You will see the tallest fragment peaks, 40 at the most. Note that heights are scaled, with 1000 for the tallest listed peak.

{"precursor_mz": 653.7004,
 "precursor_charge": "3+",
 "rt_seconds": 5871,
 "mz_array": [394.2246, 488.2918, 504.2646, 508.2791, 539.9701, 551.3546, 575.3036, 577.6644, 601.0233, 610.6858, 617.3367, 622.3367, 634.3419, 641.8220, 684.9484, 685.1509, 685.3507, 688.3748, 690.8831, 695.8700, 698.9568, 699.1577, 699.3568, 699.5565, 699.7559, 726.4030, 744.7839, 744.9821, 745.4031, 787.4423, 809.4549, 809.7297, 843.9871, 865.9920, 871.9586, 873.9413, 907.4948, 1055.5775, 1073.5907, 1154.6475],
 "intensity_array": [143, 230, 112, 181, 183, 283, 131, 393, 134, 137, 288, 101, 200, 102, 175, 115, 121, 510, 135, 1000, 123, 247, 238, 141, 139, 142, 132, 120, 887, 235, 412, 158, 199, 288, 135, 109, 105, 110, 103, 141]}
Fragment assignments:
488.2918 y4+
617.3367 y5+
688.3748 y6+
787.4423 y7+
394.2246 y7++
508.2791 y9++
622.3367 y11++
695.8700 y12++
745.4031 y13++
809.4549 y14++
539.9701 y14+++
865.9920 y15++
577.6644 y15+++
610.6858 y16+++
1073.5907 b9+
551.3546 b5-H2O+
1055.5775 b9-H2O+
1154.6475 b10-H2O+
Possible identities:
1) EVIKVFLDEVVAEANRK - 99%
Chemical formula: C88H147N23O27
Precursor error: -2.2 ppm
Matched intensity: 64%
Bond coverage: 12 of 16
Stretches of unproven order: L7-D8, A14-K17

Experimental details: Experimental condition: organism: acid mine drainage microbial community; material: biofilm; time: time point 0; setting: laboratory bioreactor, 40 °C, aerobic. Protein cleavage by trypsin. Precursors were fragmented using CID; instrument: LTQ Orbitrap Velos.